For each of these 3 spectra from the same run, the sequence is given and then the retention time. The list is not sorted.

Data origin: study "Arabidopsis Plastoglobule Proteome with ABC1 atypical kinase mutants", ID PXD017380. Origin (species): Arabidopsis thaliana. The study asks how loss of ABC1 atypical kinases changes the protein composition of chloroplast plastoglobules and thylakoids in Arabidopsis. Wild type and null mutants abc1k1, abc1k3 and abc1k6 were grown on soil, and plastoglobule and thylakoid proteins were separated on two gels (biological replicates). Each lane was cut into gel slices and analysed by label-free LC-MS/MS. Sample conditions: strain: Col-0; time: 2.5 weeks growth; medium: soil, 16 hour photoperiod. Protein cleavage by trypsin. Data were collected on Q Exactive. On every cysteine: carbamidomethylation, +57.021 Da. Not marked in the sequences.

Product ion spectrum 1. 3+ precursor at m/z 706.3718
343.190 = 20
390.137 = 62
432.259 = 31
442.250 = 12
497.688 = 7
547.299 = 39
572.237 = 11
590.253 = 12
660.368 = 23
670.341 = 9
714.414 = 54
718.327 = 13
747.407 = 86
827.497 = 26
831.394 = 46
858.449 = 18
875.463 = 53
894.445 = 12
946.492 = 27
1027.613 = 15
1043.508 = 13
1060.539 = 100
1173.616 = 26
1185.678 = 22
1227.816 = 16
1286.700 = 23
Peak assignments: y4 (432.259), y6 +ID (660.368), y7 +S (747.407), y8 +Q (875.463), y9 +A (946.492), y10 +N (1060.539), y11 +I (1173.616), y12 +L (1286.700), b3 +(ac)-AM(ox)E (390.137), b5 +VT (590.253), b7 +QL (831.394), y8-NH3 (858.449), y10-NH3 (1043.508), b5-H2O (572.237)
Ranking:
1) (ac)-AM(ox)EVTQLLINAQSIDGTVR (prob. 99%)
tR = 48.7 min

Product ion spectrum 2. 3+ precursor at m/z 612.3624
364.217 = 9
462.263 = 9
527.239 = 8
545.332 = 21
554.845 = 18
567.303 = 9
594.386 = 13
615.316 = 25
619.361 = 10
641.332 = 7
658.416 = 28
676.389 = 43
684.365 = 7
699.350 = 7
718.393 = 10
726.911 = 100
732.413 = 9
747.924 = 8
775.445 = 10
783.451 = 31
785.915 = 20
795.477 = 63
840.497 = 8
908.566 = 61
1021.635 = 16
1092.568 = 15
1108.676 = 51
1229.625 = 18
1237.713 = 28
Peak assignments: y5 (545.332), y6 +L (658.416), y7 +H (795.477), y8 +I (908.566), y9 +I (1021.635), y10 +S (1108.676), y10++ (554.845), y11 +E (1237.713), y11++ (619.361), y12++ +N (676.389), y13++ +T (726.911), y14++ +L (783.451), y13-NH3++ (718.393)
Ranking:
1) GVLLTNESIIHLLEGVK (prob. 99%)
tR = 43.5 min

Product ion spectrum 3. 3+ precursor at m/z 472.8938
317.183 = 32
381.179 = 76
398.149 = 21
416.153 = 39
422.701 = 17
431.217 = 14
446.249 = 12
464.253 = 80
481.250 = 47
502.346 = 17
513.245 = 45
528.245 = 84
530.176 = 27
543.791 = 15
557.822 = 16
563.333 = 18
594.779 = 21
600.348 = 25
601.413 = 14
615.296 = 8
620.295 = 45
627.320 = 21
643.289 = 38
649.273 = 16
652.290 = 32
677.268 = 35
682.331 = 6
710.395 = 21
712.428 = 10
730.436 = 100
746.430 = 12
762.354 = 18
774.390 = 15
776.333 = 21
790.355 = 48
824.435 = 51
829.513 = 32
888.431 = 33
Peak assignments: y3 +SM(ox)K (381.179), y4 +F (528.245), y5 +V (627.320), y6 +F (774.390), y7 +N (888.431), y8++ +H (513.245), y9++ +Y (594.779), y10++ +D (652.290), b5 (643.289), b6 +F (790.355), y3-CH4SO (317.183), y4-CH4SO (464.253), y7-CH4SO (824.435), y8-CH4SO++ (481.250), y10-CH4SO++ (620.295), a6 (762.354)
Ranking:
1) LDYHNFVFSM(ox)K (prob. 99%)
tR = 34.2 min